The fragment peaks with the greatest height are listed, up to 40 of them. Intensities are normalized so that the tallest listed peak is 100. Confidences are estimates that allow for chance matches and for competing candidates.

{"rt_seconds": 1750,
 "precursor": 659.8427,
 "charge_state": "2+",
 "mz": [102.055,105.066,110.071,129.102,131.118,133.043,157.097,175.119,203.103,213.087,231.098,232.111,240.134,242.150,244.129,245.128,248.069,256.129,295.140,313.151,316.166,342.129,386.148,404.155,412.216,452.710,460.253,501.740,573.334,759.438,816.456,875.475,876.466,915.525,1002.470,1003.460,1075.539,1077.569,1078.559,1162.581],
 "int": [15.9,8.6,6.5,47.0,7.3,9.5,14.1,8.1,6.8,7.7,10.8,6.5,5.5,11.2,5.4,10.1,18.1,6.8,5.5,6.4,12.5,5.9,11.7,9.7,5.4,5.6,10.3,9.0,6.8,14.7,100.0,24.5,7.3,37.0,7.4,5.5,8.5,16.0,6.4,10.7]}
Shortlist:
1. GVSC(cam)VGVSLGVER (confidence 99%)
Mods: carbamidomethylation on C4 | Mass error: -0.2 ppm | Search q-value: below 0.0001 | Protein: histidine--tRNA ligase (NEZAVI_LOCUS2281, A0A9P0GXA2) | Location: 369-381 | Precursor neutral mass: 1317.671 Da | Order not fixed by the main ion series: G1-V2, V7-S8, G10-E12
Assignments:
| m/z | ion |
|---|---|
| 102.055 | E immonium |
| 129.102 | a2 |
| 133.043 | C(cam) immonium |
| 157.097 | b2 |
| 175.119 | y1 |
| 244.129 | b3 |
| 248.069 | int. SC(cam) |
| 386.148 | b4-H2O |
| 404.155 | b4 |
| 460.253 | y4 |
| 573.334 | y5 |
| 759.438 | y7 |
| 816.456 | y8 |
| 915.525 | y9 |
| 1162.581 | y11 |

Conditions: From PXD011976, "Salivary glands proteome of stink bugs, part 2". The biological material was derived from Nezara viridula. Experimental condition: material: salivary glands; sex and stage: mature female; extract: soluble protein extract, trypsin digest. The digest was prepared with trypsin. Measured on Q Exactive Plus.